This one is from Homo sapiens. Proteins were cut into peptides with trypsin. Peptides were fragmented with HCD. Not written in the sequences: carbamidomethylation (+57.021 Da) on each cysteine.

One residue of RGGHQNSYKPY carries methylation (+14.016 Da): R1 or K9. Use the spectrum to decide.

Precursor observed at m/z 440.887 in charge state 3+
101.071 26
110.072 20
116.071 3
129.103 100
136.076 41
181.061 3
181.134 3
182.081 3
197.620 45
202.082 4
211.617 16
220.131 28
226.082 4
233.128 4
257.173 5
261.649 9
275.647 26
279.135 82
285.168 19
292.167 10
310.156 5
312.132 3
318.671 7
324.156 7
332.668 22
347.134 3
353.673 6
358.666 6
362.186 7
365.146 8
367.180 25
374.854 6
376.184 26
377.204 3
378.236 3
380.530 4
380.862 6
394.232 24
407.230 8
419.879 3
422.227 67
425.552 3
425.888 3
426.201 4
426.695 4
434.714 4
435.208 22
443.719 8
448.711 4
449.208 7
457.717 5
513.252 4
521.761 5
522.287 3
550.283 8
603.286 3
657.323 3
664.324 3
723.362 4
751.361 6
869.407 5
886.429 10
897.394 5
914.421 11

The modification sits at R1, so the peptide is R(+14.02)GGHQNSYKPY. Take b5++ at 275.647, b7++ at 376.184 and b4 at 422.227: this evidence fits R1 and not K9.

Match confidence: 99%
Explained peaks: y1 = 182.081; y2 = 279.135; y3 = 407.230; y5 = 657.323; b3 = 285.168; b4 = 422.227; b4++ = 211.617; b5 = 550.283; b5++ = 275.647; b6 = 664.324; b6++ = 332.668; b7 = 751.361; b7++ = 376.184; b8 = 914.421; b8++ = 457.717; b9++ = 521.761; b6-NH3++ = 324.156; b7-H2O++ = 367.180; b8-NH3 = 897.394; b8-H2O++ = 448.711; b8-NH3++ = 449.208; b9-NH3++ = 513.252; a3 = 257.173; a4 = 394.232; a5 = 522.287; a7 = 723.362; a8 = 886.429; parent-NH3+++ = 435.208; internal NS = 202.082; internal YK = 292.167; internal NSY-H2O = 347.134; internal NSY = 365.146; Q immonium = 101.071; H immonium = 110.072; Y immonium = 136.076